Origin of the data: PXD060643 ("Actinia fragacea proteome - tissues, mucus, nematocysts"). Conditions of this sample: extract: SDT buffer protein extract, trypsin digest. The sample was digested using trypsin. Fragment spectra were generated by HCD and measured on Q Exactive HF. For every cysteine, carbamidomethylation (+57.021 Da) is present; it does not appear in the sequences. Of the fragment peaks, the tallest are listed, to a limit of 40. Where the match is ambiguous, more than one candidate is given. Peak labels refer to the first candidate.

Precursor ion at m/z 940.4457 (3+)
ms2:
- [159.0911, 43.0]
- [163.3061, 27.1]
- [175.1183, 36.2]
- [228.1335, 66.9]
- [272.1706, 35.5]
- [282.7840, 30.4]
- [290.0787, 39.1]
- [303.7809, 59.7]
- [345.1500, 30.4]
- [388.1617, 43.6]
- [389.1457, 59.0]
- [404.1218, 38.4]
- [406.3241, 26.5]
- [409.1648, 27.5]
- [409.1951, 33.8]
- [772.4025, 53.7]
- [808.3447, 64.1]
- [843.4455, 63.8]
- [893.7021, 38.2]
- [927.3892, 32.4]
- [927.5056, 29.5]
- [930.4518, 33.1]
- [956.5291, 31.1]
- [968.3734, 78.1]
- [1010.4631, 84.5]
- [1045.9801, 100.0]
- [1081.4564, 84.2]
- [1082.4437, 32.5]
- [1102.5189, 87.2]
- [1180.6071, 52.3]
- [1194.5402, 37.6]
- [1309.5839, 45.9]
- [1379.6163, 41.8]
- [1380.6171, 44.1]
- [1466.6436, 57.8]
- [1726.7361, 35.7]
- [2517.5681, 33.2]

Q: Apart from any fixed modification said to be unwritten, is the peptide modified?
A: No modification to report.

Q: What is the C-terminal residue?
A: Residue: arginine (R).

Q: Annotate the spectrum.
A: 1045.9801 y18++, 1102.5189 y19++, 1010.4631 y17++, 228.1335 b2, 843.4455 y7, 389.1457 internal-CEV, 772.4025 y6, 1180.6071 y10, 388.1617 b3, 159.0911 W immonium, 290.0787 internal-CE, 404.1218 internal-NCE, 175.1183 y1, 1726.7361 b15, 272.1706 y2, 930.4518 y16++, 956.5291 y8

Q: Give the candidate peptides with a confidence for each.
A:
#1 INCEVIACSVDSQYSHLAWTNVPR: very high

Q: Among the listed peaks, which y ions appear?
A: y1, y2, y6, y7, y8, y10, y16, y17, y18 and y19.

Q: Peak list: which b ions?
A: b2, b3 and b15.

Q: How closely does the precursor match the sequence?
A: Theoretical m/z = 940.4462, thus error = -0.5 ppm.